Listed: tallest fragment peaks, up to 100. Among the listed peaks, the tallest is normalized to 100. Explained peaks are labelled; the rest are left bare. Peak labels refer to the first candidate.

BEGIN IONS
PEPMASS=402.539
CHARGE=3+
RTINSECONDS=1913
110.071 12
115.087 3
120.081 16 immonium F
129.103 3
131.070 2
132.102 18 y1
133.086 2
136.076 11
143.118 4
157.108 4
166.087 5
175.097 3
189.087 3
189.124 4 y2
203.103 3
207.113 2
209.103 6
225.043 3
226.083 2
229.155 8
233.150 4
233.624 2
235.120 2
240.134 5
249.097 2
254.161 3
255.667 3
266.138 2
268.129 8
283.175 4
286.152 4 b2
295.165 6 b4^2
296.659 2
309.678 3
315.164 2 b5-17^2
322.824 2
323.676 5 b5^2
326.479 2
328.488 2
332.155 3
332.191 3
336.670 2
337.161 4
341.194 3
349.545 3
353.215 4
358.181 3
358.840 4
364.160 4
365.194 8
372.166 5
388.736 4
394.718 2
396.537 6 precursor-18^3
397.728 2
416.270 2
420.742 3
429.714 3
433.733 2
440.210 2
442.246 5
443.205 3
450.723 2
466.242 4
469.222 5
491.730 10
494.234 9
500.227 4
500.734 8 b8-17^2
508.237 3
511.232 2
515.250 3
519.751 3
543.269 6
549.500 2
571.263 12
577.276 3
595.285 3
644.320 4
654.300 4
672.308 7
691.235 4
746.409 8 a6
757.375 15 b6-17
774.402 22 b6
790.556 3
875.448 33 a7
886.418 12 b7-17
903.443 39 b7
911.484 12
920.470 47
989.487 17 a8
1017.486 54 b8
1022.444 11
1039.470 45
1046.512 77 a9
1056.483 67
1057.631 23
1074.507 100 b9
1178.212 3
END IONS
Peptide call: REFRGQENGL
Probability: 99%
Next best: none close
Explained intensity: 47%; Protein match: Ubiquitin-associated protein 2-like (UBAP2L, Q14157); Position in protein: 148-157; Neutral mass: 1204.595 Da; Order not shown by the fragments: R1-E2, F3-R4

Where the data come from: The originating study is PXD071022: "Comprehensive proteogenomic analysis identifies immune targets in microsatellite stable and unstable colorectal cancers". The sample was prepared from Homo sapiens. Conditions of this sample: material: primary tumor tissue (colon); clinical group: colorectal adenocarcinoma; extract: HLA class I peptides (W6/32 immunoprecipitation). Which protease was used? None; the peptides were measured undigested. The instrument was Orbitrap Ascend.